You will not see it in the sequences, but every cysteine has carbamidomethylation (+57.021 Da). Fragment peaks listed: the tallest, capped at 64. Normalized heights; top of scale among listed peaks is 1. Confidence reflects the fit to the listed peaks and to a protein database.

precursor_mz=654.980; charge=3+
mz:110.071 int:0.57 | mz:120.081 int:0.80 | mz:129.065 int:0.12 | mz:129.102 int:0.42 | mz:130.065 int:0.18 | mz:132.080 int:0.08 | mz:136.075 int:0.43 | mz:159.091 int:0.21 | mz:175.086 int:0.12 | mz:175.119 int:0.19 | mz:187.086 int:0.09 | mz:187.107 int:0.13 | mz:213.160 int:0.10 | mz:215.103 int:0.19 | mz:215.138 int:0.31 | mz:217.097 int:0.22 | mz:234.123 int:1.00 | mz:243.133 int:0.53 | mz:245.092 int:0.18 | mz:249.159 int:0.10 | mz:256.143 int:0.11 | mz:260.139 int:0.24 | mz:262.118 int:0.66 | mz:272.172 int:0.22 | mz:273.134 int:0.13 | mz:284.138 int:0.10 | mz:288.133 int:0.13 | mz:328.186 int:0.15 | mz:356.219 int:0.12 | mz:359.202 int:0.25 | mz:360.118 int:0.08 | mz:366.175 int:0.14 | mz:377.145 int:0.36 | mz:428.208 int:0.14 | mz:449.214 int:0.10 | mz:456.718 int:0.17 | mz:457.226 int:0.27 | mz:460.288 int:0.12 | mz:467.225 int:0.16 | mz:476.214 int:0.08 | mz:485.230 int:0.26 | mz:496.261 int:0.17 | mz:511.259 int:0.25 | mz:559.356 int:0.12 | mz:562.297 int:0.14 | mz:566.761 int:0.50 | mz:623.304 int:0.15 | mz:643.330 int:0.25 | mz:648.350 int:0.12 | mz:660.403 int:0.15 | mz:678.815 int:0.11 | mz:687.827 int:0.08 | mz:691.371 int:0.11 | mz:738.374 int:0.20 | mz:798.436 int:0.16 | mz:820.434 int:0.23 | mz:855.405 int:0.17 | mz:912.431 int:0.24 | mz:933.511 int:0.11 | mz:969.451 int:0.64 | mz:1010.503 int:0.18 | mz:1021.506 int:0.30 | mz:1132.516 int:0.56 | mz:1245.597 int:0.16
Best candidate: NFDVLEIYGGPDFHSPR - strong, 90%
Modifications: none
Formula: C90H127N23O27
Share of listed intensity explained: 68%
Source protein: Cubilin (CUBN, O60494)
Location: 1445-1461
Precursor neutral mass: 1961.918 Da
Labelled peaks: 175.119 is y1, 272.172 is y2, 359.202 is y3, 496.261 is y4, 643.330 is y5, 855.405 is y7, 428.208 is y7++, 912.431 is y8, 456.718 is y8++, 969.451 is y9, 485.230 is y9++, 1132.516 is y10, 566.761 is y10++, 1245.597 is y11, 623.304 is y11++, 687.827 is y12++, 262.118 is b2, 377.145 is b3, 476.214 is b4, 678.815 is y12-H2O++, 245.092 is b2-NH3, 360.118 is b3-NH3, 234.123 is a2, 187.107 is DV-CO internal, 213.160 is VL internal, 215.103 is DV internal, 215.138 is LE-CO internal, 243.133 is LE internal, 328.186 is DVL internal, 356.219 is LEI internal, 457.226 is DVLE internal, 110.071 is Imm-H, 120.081 is Imm-F, 136.075 is Imm-Y

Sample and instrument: Taxon: Homo sapiens. Experimental condition: material: urine; clinical group: healthy; extract: protein fraction (ultrafiltration retentate, digested); fraction: fraction 6; method: LC-MS/MS, Q Exactive. The method of fragmentation was HCD.